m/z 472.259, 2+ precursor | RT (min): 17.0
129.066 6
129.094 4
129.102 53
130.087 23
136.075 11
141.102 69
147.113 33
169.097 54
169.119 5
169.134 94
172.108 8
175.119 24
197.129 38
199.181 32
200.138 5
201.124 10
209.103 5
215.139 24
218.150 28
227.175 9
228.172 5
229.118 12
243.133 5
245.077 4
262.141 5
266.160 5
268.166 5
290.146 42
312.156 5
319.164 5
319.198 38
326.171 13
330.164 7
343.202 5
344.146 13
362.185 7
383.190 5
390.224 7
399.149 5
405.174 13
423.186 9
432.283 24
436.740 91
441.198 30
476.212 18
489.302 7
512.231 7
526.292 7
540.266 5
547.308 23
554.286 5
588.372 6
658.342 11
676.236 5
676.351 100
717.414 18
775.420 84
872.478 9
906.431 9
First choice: APVEDITAK
Reliability: confident
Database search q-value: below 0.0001
From protein: Peroxisomal trans-2-enoyl-CoA reductase (Pecr, Q99MZ7)
Protein's organism: Mus musculus
Precursor neutral mass: 942.503 Da
Cleavage: one end was not made by the enzyme
Stretches of unproven order: none
Explained peaks:
  147.11 y1
  218.15 y2
  319.20 y3
  432.28 y4
  547.31 y5
  676.35 y6
  775.42 y7
  872.48 y8
  436.74 y8++
  169.10 b2
  268.17 b3
  512.23 b5
  129.10 y1-H2O
  130.09 y1-NH3
  200.14 y2-H2O
  201.12 y2-NH3
  658.34 y6-H2O
  330.16 y6-NH3++
  141.10 a2
  169.13 PV-CO internal
  197.13 PV internal
  215.14 IT internal
  229.12 VE internal
  245.08 ED internal
  326.17 PVE internal
  344.15 VED internal
  441.20 PVED internal
  554.29 PVEDI internal

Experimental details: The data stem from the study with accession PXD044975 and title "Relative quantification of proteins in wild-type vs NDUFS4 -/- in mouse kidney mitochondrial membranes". Sample source (organism): Mus musculus. Proteins were subjected to digestion with trypsin. Fragmentation by HCD; spectra measured on Q Exactive HF.